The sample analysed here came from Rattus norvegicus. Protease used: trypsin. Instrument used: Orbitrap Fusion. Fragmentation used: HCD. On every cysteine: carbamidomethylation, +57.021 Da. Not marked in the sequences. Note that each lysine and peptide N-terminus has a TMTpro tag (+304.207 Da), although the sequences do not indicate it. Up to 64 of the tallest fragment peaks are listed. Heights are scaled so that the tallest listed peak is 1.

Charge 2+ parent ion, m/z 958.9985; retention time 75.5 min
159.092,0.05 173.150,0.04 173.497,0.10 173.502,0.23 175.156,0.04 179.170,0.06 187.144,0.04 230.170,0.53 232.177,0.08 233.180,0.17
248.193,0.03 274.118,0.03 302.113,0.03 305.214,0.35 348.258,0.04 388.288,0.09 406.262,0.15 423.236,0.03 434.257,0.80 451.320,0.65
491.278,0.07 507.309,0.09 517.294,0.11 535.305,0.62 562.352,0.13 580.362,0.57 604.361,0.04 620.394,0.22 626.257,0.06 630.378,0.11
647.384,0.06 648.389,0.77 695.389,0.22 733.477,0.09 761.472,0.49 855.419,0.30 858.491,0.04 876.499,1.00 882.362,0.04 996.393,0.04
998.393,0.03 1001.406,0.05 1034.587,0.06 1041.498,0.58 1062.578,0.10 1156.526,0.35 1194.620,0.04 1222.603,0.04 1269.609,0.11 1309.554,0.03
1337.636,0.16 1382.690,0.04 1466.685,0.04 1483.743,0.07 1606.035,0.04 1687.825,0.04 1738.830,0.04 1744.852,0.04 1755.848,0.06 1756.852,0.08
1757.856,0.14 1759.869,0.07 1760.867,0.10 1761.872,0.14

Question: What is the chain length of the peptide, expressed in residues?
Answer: Residue count: 10.

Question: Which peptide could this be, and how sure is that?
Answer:
1. ETLIDWCDEK (prob. 0.99)

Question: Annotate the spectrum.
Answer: 876.499 -> b5; 434.257 -> b1; 648.389 -> b3; 451.320 -> y1; 535.305 -> b2; 1041.498 -> y5; 580.362 -> y2; 761.472 -> b4; 305.214 -> cleaved tag; 1156.526 -> y6; 855.419 -> y4; 620.394 -> a3; 695.389 -> y3; 1337.636 -> b8; 406.262 -> a1; 562.352 -> y2-H2O; 1269.609 -> y7; 517.294 -> b2-H2O; 630.378 -> b3-H2O; 1062.578 -> b6; 507.309 -> a2; 733.477 -> a4; 1483.743 -> y9; 1034.587 -> a6; 159.092 -> W immonium; 1466.685 -> b9; 1382.690 -> y8; 1222.603 -> b7; 858.491 -> b5-H2O; 1194.620 -> a7; 274.118 -> internal DW-CO; 302.113 -> internal DW

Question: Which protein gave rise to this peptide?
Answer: Gephyrin (Gphn, Q03555), residues 68 to 77.

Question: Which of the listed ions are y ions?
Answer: y1, y2, y3, y4, y5, y6, y7, y8 and y9.